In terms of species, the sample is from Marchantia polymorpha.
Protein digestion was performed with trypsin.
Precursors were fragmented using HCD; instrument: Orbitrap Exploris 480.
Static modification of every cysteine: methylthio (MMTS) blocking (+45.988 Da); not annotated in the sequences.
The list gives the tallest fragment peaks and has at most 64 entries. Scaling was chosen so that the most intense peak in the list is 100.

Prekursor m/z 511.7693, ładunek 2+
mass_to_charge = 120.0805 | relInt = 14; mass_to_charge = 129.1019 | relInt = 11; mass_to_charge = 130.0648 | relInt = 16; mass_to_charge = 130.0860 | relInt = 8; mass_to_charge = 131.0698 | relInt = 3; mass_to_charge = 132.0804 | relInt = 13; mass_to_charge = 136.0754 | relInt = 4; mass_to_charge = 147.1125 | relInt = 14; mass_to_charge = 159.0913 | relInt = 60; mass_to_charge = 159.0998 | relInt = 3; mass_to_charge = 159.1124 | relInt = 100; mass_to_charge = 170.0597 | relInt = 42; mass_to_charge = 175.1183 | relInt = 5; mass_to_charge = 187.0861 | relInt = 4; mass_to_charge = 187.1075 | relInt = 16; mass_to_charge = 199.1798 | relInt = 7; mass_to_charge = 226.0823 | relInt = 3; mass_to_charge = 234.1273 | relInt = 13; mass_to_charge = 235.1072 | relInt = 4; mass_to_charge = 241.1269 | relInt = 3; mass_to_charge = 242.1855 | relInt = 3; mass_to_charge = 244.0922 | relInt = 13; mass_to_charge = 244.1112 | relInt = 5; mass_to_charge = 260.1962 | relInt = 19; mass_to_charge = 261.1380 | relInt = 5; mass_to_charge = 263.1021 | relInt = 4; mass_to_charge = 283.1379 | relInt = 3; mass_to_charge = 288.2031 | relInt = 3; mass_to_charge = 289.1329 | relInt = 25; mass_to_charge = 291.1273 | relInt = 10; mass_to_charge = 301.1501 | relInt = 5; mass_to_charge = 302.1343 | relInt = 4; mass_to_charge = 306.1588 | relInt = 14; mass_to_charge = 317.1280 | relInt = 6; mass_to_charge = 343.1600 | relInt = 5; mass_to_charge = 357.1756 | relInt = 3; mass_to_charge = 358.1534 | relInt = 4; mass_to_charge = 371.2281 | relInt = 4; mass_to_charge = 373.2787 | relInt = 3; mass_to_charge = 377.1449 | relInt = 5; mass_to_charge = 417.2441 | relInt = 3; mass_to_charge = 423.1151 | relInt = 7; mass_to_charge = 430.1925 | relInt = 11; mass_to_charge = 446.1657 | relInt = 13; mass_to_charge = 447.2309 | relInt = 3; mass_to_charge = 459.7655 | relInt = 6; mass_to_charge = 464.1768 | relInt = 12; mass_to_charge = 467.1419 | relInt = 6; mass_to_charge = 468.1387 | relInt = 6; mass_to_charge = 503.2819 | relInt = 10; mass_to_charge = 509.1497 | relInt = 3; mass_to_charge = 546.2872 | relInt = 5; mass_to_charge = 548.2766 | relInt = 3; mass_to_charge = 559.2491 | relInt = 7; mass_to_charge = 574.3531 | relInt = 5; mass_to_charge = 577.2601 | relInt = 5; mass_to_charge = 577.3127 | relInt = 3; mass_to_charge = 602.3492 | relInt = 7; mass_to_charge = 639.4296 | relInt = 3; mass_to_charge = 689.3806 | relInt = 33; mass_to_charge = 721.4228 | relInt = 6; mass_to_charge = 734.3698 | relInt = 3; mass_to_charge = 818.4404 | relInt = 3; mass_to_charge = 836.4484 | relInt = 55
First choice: WFSVNELK (confident)
Modifications: none
Theoretical neutral mass: 1021.5233 Da
Precursor mass error: +0.7 ppm
Matched intensity: 40%
Species: Marchantia polymorpha
Measured neutral mass: 1021.524 Da
Order not fixed by the main ion series: N5-E6
Ions assigned: 120.0805 is immonium F; 129.1019 is y1-18; 130.0860 is y1-17; 147.1125 is y1; 159.0913 is immonium W; 242.1855 is y2-18; 260.1962 is y2; 283.1379 is internal SVN-18; 301.1501 is internal SVN; 306.1588 is a2; 343.1600 is internal VNE; 357.1756 is internal NEL; 371.2281 is y3-18; 430.1925 is internal SVNE; 503.2819 is y4; 602.3492 is y5; 689.3806 is y6; 818.4404 is y7-18; 836.4484 is y7
Probable co-eluting peptide: SVDFNSILK (2+), giving 187.1075 is b2; 302.1343 is b3; 373.2787 is y3; 574.3531 is y5; 721.4228 is y6